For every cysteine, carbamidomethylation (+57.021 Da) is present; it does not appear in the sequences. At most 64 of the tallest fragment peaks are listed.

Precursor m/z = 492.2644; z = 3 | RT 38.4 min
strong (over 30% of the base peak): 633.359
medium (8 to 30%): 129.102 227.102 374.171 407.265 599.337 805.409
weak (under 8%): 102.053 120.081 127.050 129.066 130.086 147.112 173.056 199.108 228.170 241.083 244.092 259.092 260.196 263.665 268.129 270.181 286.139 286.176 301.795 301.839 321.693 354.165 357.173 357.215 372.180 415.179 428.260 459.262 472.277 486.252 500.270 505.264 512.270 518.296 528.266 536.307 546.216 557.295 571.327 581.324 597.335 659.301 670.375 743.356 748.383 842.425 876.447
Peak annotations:
  120.08 imm F
  129.07 int. AG
  129.10 y1-H2O
  130.09 y1-NH3
  147.11 y1
  173.06 int. GD
  199.11 int. PE-CO
  227.10 int. PE
  228.17 b2
  241.08 int. EE-H2O
  244.09 int. AGD
  259.09 int. EE
  260.20 y2
  357.22 b3
  374.17 int. PEF
  407.27 y3
  486.25 b4
  500.27 int. KEEL
  518.30 y4-H2O
  536.31 y4
  581.32 b5-H2O
  599.34 b5
  633.36 y5
  670.38 b6
  748.38 y6
  805.41 y7
  842.43 b8
  876.45 y8
Plausible peptides:
1) VKEELAGDPEFLK (confidence 99%)
Chemical formula: C67H107N15O22
Bond coverage: 11 of 12
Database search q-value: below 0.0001
Protein: UNC-45/Cro1/She4 central domain-containing protein (SMACR_08804, A0A8S8ZGG1)
Taxon: Sordaria macrospora
Observed mass: 1473.771 Da

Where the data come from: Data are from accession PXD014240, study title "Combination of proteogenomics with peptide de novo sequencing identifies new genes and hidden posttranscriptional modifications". Organism of origin: Sordaria macrospora. Sample details: strain: R19027 (wild type); genotype: wild type; genome: PRJNA391581; material: mycelium; time: 7 days; medium: BMM liquid medium; method: trypsin digestion, pH 8. The protease here was trypsin.